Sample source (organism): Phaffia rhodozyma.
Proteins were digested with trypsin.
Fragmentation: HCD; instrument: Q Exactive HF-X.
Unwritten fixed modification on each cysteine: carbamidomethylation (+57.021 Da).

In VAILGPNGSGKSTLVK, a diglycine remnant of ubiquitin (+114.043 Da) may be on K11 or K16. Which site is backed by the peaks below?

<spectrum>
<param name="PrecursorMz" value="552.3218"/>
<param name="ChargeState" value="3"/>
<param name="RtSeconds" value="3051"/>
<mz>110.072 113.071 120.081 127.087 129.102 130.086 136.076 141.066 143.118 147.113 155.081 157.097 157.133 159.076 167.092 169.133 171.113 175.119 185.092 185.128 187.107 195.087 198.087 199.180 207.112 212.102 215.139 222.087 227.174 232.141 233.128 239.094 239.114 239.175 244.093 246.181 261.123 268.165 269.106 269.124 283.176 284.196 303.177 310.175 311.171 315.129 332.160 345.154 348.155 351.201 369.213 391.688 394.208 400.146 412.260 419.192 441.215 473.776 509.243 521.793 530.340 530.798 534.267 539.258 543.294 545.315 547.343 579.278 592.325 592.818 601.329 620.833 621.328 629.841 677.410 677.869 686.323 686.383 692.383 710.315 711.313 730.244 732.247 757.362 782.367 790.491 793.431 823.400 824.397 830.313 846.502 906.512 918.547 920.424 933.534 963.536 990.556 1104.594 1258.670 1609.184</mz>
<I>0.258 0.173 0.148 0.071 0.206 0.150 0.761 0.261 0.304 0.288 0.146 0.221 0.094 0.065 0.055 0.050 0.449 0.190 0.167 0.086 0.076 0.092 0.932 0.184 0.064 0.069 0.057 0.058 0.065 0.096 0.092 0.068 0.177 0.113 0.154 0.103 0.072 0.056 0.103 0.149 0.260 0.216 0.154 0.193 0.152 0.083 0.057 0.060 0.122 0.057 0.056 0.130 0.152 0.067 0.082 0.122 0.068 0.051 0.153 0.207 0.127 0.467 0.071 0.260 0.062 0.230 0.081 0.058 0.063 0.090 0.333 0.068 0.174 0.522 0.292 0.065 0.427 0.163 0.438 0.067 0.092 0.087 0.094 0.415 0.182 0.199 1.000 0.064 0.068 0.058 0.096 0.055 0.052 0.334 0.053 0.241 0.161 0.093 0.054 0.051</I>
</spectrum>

Modification at K11 explains y1 at 147.113, y2 at 246.181 and y5 at 547.343; modification at K16 does not. The answer is K11, corresponding to VAILGPNGSGK(gg)STLVK.

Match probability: 99%
Peak identities:
- y1-H2O, 129.102
- y1-NH3, 130.086
- a2, 143.118
- y1, 147.113
- b2, 171.113
- y2, 246.181
- int LGP, 268.165
- int GPN, 269.124
- b3, 284.196
- y5, 547.343
- y11-H2O^2, 592.325
- y11-NH3^2, 592.818
- y11^2, 601.329
- y12-H2O^2, 620.833
- y12-NH3^2, 621.328
- y12^2, 629.841
- y13-NH3^2, 677.869
- y13^2, 686.383
- y7, 846.502
- y8, 933.534
- y9, 990.556
- y10, 1104.594
- y12, 1258.670
Probable second peptide in the scan: SPYAFGSGYR/2 at m/z 552.76, with y1 175.119, b2 185.092, b3 348.155, b4 419.192, y5 539.258, y6 686.323, b7 710.315, y7 757.362, y8 920.424